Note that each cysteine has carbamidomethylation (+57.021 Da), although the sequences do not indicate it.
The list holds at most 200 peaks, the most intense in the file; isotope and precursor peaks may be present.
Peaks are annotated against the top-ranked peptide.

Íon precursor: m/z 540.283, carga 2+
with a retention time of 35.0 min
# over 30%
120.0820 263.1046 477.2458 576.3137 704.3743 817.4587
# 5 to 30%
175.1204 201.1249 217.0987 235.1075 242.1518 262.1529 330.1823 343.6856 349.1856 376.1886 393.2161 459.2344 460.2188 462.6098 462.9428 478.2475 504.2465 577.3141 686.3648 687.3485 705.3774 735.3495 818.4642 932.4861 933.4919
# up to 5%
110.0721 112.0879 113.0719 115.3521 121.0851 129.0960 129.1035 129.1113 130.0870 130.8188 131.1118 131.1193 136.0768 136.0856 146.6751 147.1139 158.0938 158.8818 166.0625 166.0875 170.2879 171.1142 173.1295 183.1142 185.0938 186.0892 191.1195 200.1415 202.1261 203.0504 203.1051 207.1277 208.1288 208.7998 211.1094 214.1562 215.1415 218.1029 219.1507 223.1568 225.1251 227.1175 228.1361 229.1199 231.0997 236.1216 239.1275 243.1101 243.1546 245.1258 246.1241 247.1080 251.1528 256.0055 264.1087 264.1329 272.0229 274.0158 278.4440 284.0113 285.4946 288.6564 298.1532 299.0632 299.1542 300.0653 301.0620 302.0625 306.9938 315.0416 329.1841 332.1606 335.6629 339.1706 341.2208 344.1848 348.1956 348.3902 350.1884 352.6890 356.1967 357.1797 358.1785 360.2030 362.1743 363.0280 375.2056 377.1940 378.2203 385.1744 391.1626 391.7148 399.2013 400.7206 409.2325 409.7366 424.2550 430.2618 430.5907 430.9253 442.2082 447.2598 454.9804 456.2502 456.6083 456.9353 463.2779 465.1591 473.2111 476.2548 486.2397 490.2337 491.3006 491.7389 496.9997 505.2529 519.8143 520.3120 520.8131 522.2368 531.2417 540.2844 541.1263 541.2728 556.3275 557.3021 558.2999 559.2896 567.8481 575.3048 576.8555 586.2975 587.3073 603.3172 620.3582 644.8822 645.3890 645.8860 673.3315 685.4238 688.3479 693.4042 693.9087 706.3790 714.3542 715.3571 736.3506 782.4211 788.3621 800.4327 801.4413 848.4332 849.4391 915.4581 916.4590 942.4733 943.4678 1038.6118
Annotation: 112.0879 is imm. R-NH3; 120.0820 is imm. F; 121.0851 is imm. F iso1; 158.0938 is y1-NH3+; 175.1204 is y1+; 200.1415 is QV-CO internal; 201.1249 is DI-CO internal; 202.1261 is DI-CO internal iso1; 214.1562 is IQ-CO internal; 228.1361 is QV internal; 229.1199 is DI internal; 235.1075 is a2+; 239.1275 is y4++; 242.1518 is IQ internal; 243.1546 is IQ internal iso1; 245.1258 is y2-NH3+; 262.1529 is y2+; 263.1046 is b2+; 264.1087 is b2+ iso1; 332.1606 is y3-NH3+; 341.2208 is IQV internal; 343.6856 is y6-H2O++; 344.1848 is y6-H2O++ iso1; 348.1956 is a3+; 349.1856 is y3+; 350.1884 is y3+ iso1; 352.6890 is y6++; 356.1967 is QVQ internal; 357.1797 is DIQ internal; 358.1785 is b3-H2O+; 376.1886 is b3+; 377.1940 is b3+ iso1; 400.7206 is y7-NH3++; 409.2325 is y7++; 409.7366 is y7++ iso1; 456.2502 is DIQV internal; 459.2344 is y4-H2O+; 460.2188 is y4-NH3+; 476.2548 is a4+; 477.2458 is y4+; 478.2475 is y4+ iso1; 486.2397 is b4-H2O+; 504.2465 is b4+; 505.2529 is b4+ iso1; 540.2844 is precursor++; 558.2999 is y5-H2O+; 559.2896 is y5-NH3+; 576.3137 is y5+; 577.3141 is y5+ iso1; 603.3172 is b5+; 686.3648 is y6-H2O+; 687.3485 is y6-NH3+; 688.3479 is y6-NH3+ iso1; 704.3743 is y6+; 705.3774 is y6+ iso1; 706.3790 is y6+ iso2; 714.3542 is b6-NH3+; 800.4327 is y7-NH3+; 801.4413 is y7-NH3+ iso1; 817.4587 is y7+; 818.4642 is y7+ iso1; 915.4581 is y8-NH3+; 916.4590 is y8-NH3+ iso1; 932.4861 is y8+; 933.4919 is y8+ iso1
Proposed sequence: FDIQVQSSR (99%)
Modified residues: none; Calculated monoisotopic mass: 1078.5407 Da; Backbone bonds with an ion: 8 of 8; From protein: Signal peptide peptidase-like 2B (SPPL2B, Q8TCT7); Residues: 435-443; Species: Homo sapiens; Measured neutral mass: 1078.551 Da

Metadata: The sample is from Homo sapiens. Proteolysis: trypsin. Frag. method: HCD.